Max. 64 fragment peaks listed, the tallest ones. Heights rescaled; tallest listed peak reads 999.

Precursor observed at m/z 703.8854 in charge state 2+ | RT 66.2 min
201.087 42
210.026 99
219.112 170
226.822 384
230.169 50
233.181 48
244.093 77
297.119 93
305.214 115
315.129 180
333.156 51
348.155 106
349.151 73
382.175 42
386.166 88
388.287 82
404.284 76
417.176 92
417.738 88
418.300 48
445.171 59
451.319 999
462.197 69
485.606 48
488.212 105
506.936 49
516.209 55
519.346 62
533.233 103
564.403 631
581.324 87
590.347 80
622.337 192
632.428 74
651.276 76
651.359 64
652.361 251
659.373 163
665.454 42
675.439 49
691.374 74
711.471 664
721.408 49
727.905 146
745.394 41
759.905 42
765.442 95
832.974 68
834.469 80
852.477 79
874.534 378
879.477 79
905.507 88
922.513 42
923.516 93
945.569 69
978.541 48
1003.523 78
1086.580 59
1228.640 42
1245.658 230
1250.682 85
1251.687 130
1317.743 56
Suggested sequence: FAENAYFIK[TMTpro] (almost certain, 99%)
Modified residues: a TMTpro tag on K9 | Chemical formula: C62[13C]7H100N12[15N]2O17 | Precursor mass error: -0.3 ppm | Share of listed intensity explained: 50% | Bonds covered: 7 of 8 | Order not shown by the fragments: F1-A2
Ions assigned:
201.09 → internal AE
219.11 → b2+
244.09 → internal EN
297.12 → internal AEN-H2O
305.21 → tag ion
315.13 → internal AEN
348.16 → b3+
349.15 → internal NAY
382.18 → internal AYF
386.17 → internal AENA
445.17 → b4-NH3+
451.32 → y1+
462.20 → b4+
516.21 → b5-NH3+
533.23 → b5+
564.40 → y2+
711.47 → y3+
874.53 → y4+
945.57 → y5+

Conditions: Digestion protease: trypsin. Data acquired on Orbitrap Fusion Lumos.